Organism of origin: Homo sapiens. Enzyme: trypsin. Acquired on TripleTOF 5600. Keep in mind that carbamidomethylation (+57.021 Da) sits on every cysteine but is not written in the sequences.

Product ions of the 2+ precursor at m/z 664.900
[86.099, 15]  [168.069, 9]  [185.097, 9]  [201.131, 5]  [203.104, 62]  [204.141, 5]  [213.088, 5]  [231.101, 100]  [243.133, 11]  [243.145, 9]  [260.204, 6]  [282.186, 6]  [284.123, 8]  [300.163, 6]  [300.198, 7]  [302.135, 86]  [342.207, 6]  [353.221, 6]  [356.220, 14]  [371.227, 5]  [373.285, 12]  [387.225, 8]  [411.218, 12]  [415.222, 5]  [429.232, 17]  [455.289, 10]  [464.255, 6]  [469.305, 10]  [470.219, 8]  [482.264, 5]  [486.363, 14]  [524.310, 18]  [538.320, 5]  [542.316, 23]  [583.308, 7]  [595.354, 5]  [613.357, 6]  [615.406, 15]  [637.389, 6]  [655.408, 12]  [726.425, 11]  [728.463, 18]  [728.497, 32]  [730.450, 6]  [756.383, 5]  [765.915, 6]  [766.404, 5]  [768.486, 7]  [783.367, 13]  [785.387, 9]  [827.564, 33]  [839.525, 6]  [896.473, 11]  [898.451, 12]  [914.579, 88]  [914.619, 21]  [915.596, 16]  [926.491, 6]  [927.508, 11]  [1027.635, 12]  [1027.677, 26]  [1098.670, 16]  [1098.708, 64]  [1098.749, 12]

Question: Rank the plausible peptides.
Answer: TEALSVIELLLK (99%)

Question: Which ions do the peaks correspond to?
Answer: 86.10 imm L/I; 203.10 a2; 213.09 b2-H2O; 231.10 b2; 243.13 int IE; 284.12 b3-H2O; 302.14 b3; 356.22 int IEL; 371.23 int ALSV; 373.29 y3; 387.23 a4; 415.22 b4; 429.23 int SVIE; 455.29 int VIEL; 469.31 int IELL; 486.36 y4; 583.31 b6-H2O; 615.41 y5; 728.50 y6; 827.56 y7; 914.58 y8; 1027.68 y9; 1098.71 y10